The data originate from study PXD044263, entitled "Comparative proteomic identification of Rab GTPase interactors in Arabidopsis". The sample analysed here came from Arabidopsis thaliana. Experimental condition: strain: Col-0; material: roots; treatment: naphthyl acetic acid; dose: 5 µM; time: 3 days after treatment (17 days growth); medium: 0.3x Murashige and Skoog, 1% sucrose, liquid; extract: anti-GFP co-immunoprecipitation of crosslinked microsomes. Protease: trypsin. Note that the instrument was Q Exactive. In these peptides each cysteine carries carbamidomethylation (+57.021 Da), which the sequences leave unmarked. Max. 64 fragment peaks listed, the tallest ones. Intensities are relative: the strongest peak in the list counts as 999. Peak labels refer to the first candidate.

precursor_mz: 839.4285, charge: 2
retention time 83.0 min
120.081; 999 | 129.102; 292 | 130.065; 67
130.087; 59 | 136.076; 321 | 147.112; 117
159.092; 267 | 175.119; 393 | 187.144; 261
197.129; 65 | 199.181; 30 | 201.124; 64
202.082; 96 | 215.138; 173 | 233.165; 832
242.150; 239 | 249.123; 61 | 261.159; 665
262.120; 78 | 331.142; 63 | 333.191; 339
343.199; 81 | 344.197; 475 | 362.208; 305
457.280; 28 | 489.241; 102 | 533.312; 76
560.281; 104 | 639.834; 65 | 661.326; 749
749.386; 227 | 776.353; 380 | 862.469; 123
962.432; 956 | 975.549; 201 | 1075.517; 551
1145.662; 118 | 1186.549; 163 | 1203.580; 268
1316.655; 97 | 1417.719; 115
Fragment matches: y1 = 175.119; y4 = 489.241; y5 = 560.281; y6 = 661.326; y7 = 776.353; y8 = 962.432; y9 = 1075.517; y10 = 1203.580; y11 = 1316.655; y12 = 1417.719; b2 = 261.159; b3 = 362.208; y10-NH3 = 1186.549; b3-H2O = 344.197; b4-H2O = 457.280; a2 = 233.165; TL-CO internal = 187.144; TL-H2O internal = 197.129; TL internal = 215.138; LQ internal = 242.150; FT internal = 249.123; TLQ internal = 343.199; Imm-F = 120.081; Imm-W = 159.092
Sequence: LFTLQIWDTAGQER
Assignment confidence: 70%
Lower-ranked matches: IFTLQIWDTAGQER (20%)
Leucine and isoleucine cannot be told apart here.
Precursor neutral mass: 1676.842 Da
Likely also present: IFNSAGILLSETVWK (2+), giving y1 = 147.112; y2 = 333.191; y4 = 533.312; y6 = 749.386; y7 = 862.469; y8 = 975.549; y10 = 1145.662